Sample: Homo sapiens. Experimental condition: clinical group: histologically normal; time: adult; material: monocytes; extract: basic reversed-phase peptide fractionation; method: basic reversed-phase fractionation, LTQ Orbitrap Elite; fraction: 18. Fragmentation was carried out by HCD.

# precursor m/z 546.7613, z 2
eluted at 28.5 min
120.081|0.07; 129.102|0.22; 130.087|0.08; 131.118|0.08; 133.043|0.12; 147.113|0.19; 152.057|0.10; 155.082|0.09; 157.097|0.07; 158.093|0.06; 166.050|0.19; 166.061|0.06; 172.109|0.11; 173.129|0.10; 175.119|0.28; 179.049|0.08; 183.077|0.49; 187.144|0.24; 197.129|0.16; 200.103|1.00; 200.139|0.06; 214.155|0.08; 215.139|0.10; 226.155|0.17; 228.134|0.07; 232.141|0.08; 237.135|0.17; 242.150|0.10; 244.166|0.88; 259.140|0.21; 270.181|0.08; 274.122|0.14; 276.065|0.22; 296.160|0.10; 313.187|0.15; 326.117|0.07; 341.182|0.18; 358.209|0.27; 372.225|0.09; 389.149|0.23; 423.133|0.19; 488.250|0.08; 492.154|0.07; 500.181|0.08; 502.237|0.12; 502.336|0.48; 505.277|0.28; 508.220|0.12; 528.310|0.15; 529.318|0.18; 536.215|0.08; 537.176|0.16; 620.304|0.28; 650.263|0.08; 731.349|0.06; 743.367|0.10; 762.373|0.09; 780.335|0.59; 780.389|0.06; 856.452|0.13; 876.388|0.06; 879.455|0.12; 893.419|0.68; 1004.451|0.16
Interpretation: [Carbamyl]-RLC[Carbamidomethyl]DFNPK [fairly confident, 90%]
Chemical formula: C46H73N15O14S; Intensity explained: 41%; Protein match: Clathrin light chain A (CLTA, P09496); Protein positions: 216-223; Protein's organism: Homo sapiens; Observed mass: 1091.508 Da; Residues whose order the peaks leave open: none
Fragment ions: 147.113 (y1) | 244.166 (y2) | 358.209 (y3) | 505.277 (y4) | 620.304 (y5) | 780.335 (y6) | 893.419 (y7) | 129.102 (y1-H2O) | 130.087 (y1-NH3) | 226.155 (y2-H2O) | 341.182 (y3-NH3) | 488.250 (y4-NH3) | 876.388 (y7-NH3) | 389.149 (internal LC[Carbamidomethyl]D) | 423.133 (internal C[Carbamidomethyl]DF) | 536.215 (internal LC[Carbamidomethyl]DF) | 537.176 (internal C[Carbamidomethyl]DFN) | 120.081 (F immonium) | 133.043 (C(cam) immonium)